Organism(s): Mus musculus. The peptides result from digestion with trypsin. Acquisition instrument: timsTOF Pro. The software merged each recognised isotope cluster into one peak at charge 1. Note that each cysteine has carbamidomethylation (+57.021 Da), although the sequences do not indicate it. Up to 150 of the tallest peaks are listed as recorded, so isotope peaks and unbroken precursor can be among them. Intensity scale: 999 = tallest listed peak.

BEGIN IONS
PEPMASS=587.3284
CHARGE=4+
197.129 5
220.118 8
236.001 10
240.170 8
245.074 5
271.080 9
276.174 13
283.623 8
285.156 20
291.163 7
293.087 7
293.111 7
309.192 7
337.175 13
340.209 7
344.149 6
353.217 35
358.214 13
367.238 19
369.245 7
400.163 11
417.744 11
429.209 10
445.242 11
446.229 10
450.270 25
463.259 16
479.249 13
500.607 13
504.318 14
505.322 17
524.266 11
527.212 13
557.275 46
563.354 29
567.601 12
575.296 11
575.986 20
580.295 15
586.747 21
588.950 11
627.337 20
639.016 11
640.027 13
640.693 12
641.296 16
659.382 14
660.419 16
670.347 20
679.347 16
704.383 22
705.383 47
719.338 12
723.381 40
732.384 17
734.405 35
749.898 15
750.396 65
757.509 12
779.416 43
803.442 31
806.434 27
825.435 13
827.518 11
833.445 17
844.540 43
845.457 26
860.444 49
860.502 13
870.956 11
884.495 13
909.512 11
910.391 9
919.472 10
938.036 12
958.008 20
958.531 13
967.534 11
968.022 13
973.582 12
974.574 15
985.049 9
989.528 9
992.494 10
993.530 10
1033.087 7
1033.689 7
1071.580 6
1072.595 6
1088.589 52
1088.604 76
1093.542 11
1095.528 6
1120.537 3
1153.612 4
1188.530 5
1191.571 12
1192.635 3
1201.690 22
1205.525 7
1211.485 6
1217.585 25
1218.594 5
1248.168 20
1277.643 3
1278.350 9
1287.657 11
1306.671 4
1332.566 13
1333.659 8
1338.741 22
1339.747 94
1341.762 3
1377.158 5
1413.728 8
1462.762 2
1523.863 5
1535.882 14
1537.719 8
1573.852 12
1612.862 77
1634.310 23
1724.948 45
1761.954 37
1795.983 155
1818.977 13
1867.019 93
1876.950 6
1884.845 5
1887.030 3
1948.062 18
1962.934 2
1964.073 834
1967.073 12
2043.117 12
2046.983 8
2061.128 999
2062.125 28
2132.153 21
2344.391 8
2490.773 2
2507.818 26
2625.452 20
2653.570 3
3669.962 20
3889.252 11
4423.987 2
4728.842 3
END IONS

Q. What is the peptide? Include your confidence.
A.
1) LTAPPAALLCHLDEALRPLFK (confidence 99%)

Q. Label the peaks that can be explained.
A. 197.129 [b2-H2O], 245.074 [internal-DE], 353.217 [internal-PAAL], 358.214 [internal-PLF], 369.245 [internal-AALL], 450.270 [internal-PPAAL], 504.318 [y4], 524.266 [internal-LLCH], 563.354 [internal-PPAALL], 660.419 [y5], 749.898 [y12^2+], 806.434 [y13^2+], 827.518 [y7-NH3], 844.540 [y7], 973.582 [y8], 1071.580 [y9-NH3], 1088.604 [y9], 1201.690 [y10], 1338.741 [y11], 1724.948 [y14], 1795.983 [y15], 1867.019 [y16], 1964.073 [y17], 2043.117 [y18-H2O], 2061.128 [y18], 2062.125 [y18 M+1], 2132.153 [y19]

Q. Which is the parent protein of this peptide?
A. Non-homologous end-joining factor 1 (Nhej1, Q3KNJ2), residues 65 to 85.